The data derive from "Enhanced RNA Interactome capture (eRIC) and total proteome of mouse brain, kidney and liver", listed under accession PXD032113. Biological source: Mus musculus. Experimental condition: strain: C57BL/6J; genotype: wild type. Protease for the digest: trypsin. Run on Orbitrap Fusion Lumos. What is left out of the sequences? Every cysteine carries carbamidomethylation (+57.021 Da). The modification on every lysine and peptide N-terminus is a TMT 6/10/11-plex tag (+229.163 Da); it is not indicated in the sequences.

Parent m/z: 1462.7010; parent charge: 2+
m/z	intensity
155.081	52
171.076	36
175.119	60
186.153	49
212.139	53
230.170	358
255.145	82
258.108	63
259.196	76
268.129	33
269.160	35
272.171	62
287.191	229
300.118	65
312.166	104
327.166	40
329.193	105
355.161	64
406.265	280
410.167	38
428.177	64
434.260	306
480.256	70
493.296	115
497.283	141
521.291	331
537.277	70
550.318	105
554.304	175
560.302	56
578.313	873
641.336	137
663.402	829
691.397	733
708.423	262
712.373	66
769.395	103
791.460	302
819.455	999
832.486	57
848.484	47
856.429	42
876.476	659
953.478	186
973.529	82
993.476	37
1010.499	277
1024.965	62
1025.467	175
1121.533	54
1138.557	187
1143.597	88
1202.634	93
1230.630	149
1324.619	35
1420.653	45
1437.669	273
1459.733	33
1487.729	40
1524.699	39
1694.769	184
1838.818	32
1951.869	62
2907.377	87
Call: GFSGLQGPP(+15.99)GSP(+15.99)GSP(+15.99)GEQGPSGASGPAGPR [75%]
Neutral mass: 2923.387 Da
Labelled peaks:
- GP internal, 155.081
- P(+15.99)G internal, 171.076
- y1, 175.119
- tag ion, 230.170
- y2-NH3, 255.145
- EQ internal, 258.108
- a1, 259.196
- GPP(+15.99) internal, 268.129
- y2, 272.171
- b1, 287.191
- P(+15.99)GE internal, 300.118
- y3-NH3, 312.166
- y3, 329.193
- PP(+15.99)GS internal, 355.161
- a2, 406.265
- P(+15.99)GEQ internal, 428.177
- b2, 434.260
- y5-NH3, 480.256
- a3, 493.296
- y5, 497.283
- b3, 521.291
- y6-NH3, 537.277
- a4, 550.318
- y6, 554.304
- b4-H2O, 560.302
- b4, 578.313
- y7, 641.336
- a5, 663.402
- b5, 691.397
- y8, 712.373
- y9, 769.395
- a6, 791.460
- b6, 819.455
- a7, 848.484
- y10, 856.429
- b7, 876.476
- y11, 953.478
- b8, 973.529
- y12-NH3, 993.476
- y12, 1010.499
- y23++, 1024.965
- y13-NH3, 1121.533
- y13, 1138.557
- b10, 1143.597
- a11, 1202.634
- b11, 1230.630
- y15, 1324.619
- y16-NH3, 1420.653
- y16, 1437.669
- a14, 1459.733
- b14, 1487.729
- y17, 1524.699
- y19, 1694.769
- y21, 1838.818
- y22, 1951.869